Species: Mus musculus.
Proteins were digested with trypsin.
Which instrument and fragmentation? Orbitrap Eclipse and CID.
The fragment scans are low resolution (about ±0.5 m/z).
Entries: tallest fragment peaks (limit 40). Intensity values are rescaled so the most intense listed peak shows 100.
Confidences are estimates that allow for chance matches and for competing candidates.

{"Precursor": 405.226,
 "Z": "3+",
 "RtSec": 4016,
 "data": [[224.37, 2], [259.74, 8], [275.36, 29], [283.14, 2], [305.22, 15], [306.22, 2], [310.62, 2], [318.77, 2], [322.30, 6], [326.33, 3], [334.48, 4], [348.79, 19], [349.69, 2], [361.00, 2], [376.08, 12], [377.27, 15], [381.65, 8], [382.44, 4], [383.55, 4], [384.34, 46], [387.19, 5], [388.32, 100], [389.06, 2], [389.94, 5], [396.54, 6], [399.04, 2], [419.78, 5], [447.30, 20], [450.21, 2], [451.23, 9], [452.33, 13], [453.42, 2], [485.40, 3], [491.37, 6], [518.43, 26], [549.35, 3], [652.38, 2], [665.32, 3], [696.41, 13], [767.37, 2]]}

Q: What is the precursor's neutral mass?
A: 1212.656 Da, calculated as (m/z − 1.00728) × 3.

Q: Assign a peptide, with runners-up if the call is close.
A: (tmtpro)-FPFAANSR
Confidence in the match: 99%

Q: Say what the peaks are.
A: {"259.74": "y5^2", "275.36": "b2^2", "348.79": "b3^2", "376.08": "y3", "381.65": "y7^2", "384.34": "b4^2", "419.78": "b5^2", "447.30": "y4", "452.33": "b1", "453.42": "b1 13C", "518.43": "y5", "549.35": "b2", "665.32": "y6", "696.41": "b3", "767.37": "b4"}

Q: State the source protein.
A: Dihydrolipoyl dehydrogenase, mitochondrial (Dld, O08749), residues 421 to 428.

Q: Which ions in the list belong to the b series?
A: b1, b2, b3, b4 and b5.

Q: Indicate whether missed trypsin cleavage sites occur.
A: No missed sites.

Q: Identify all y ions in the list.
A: y3, y4, y5, y6 and y7.